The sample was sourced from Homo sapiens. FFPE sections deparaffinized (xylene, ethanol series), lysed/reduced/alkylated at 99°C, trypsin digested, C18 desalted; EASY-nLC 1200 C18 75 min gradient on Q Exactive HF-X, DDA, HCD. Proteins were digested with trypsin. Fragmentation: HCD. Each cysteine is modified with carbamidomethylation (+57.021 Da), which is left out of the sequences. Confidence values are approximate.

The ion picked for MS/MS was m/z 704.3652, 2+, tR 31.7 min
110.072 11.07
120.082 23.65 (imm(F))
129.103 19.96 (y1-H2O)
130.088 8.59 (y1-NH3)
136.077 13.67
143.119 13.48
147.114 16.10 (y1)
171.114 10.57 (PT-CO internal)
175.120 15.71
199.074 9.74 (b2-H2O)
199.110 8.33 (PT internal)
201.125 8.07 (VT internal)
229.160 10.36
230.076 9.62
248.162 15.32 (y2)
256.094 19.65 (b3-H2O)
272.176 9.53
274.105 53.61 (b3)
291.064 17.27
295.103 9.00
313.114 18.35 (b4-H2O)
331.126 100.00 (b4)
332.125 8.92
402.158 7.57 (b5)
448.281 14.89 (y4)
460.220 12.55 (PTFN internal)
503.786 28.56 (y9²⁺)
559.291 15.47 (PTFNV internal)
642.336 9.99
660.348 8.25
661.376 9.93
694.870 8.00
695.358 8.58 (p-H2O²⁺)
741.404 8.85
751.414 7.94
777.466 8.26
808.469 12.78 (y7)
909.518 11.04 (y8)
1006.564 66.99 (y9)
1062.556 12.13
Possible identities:
1) [Formyl]-STGGAPTFNVTVTK (prob. 90%)
Modified residues: formylation on the N-terminus
Calculated mass: 1406.7042 Da
Precursor error: +8.3 ppm
Matched intensity: 72%
Bond coverage: 8 of 13
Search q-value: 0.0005
Protein: Profilin-1 (PFN1, P07737)
Precursor neutral mass: 1406.716 Da